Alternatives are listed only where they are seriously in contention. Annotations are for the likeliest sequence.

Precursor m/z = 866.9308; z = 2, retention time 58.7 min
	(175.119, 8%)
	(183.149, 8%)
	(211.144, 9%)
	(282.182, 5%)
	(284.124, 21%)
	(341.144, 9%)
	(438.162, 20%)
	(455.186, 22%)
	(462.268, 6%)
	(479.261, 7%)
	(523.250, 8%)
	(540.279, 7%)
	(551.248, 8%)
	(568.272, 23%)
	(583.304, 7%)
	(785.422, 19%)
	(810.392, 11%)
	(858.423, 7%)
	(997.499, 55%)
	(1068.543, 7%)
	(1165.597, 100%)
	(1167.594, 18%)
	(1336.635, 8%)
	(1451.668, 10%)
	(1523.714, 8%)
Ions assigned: 175.119 y1 +R, 462.268 y4 +STV, 785.422 y7 +VSH, 997.499 y9 +PD, 1068.543 y10 +A, 1165.597 y11 +P, 583.304 y11(2+), 1336.635 y13 +GN, 1451.668 y14 +D, 810.392 y16(2+) +PA, 211.144 b2 +LP, 282.182 b3 +A, 568.272 b6 +DGN, 551.248 b6-NH3, 183.149 a2, 540.279 a6, 858.423 precursor-NH3(2+), 284.124 internal-PAD, 341.144 internal-PADG, 455.186 internal-PADGN
Matches:
  LPADGNPAPDVSHSTVR [99%]
PTMs: none; Chemical formula: C73H117N23O26; Theoretical neutral mass: 1731.8540 Da; Mass error: -4.0 ppm; Share of listed intensity explained: 85%; Backbone bonds with an ion: 10 of 16; Protein match: 2-oxoglutarate dehydrogenase E1 component (sucA, Q9I3D3); Location: 48-64; Organism: Pseudomonas aeruginosa; Precursor neutral mass: 1731.847 Da; Residues whose order the peaks leave open: G5-N6, P9-D10, V11-H13, S14-V16

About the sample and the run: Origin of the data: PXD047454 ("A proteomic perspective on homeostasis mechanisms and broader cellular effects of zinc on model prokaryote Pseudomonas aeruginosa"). In terms of species, the sample is from Pseudomonas aeruginosa PAO1. Experimental condition: material: cells; medium: M9 minimal medium; time: 16 h (mid-log phase). Enzyme used for proteolysis: trypsin. MS used: Q Exactive.